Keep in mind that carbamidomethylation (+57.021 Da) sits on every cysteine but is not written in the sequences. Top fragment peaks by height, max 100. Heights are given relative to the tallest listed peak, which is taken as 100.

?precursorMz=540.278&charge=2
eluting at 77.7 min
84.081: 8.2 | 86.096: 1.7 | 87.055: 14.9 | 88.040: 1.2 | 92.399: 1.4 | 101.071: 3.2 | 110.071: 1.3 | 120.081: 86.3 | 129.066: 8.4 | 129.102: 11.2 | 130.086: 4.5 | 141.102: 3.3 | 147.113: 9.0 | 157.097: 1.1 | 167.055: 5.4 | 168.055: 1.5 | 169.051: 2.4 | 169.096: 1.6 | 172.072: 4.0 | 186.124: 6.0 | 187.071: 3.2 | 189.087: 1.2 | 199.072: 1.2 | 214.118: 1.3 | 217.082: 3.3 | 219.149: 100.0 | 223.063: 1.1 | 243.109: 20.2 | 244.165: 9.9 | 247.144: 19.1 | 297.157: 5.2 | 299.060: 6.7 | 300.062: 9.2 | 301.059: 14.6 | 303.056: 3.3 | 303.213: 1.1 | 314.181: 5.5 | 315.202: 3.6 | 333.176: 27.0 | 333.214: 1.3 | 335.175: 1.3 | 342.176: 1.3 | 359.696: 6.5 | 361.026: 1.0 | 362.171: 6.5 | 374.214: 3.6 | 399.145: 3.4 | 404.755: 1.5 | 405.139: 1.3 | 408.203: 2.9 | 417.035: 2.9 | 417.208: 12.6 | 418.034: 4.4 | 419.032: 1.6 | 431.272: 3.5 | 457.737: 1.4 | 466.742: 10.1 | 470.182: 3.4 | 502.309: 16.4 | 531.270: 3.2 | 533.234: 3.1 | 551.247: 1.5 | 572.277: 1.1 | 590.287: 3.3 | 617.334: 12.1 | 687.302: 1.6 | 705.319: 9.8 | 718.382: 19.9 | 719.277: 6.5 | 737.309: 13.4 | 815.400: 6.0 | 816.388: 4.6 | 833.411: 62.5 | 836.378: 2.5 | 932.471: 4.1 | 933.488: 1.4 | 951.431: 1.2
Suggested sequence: FVDTDAQRK 99%
Monoisotopic mass: 1078.5407 Da; Measured neutral mass: 1078.541 Da; Residues whose order the peaks leave open: none
Marked peaks: 219.149 is a2 | 120.081 is F immonium | 833.411 is y7 | 718.382 is y6 | 247.144 is b2 | 502.309 is y4 | 417.208 is y7 2+ | 617.334 is y5 | 129.102 is y1-H2O | 466.742 is y8 2+ | 147.113 is y1 | 84.081 is K-NH3 immonium | 359.696 is y6 2+ | 362.171 is b3 | 815.400 is y7-H2O | 816.388 is y7-NH3 | 130.086 is y1-NH3 | 932.471 is y8 | 431.272 is y3 | 217.082 is int DT | 101.071 is Q immonium | 187.071 is int DA | 531.270 is precursor-H2O 2+ | 408.203 is y7-H2O 2+ | 457.737 is y8-H2O 2+ | 199.072 is int DT-H2O | 88.040 is D immonium | 189.087 is int DT-CO | 303.213 is y2

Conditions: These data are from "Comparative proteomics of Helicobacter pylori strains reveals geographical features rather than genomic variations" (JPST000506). Sample details: organism: Helicobacter pylori. Proteins were subjected to digestion with trypsin.